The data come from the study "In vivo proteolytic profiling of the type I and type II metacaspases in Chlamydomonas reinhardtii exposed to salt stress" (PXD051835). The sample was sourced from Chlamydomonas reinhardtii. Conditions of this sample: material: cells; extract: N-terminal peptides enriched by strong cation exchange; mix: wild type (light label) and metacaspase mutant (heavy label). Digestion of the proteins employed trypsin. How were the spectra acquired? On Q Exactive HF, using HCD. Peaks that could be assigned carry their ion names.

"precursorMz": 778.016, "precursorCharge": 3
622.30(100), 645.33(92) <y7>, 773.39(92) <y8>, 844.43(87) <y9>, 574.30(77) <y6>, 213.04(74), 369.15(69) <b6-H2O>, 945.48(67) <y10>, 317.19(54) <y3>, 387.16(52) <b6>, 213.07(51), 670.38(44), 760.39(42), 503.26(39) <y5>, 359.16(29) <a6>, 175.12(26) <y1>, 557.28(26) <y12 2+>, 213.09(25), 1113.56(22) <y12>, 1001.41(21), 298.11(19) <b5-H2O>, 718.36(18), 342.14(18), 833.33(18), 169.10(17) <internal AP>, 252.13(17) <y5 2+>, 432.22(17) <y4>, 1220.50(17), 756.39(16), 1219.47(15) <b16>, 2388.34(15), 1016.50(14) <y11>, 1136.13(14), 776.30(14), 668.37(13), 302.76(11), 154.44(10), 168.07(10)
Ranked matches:
1) SGGGGAPSSSGTSDGGPATAQAAADAAR [90%]
Molecular formula: C90H146N32O41
Calculated mass: 2331.0323 Da
From protein: Cytochrome P450 (CHLRE_08g384000v5, A0A2K3DI95)
Location: 1422-1449
Organism: Chlamydomonas reinhardtii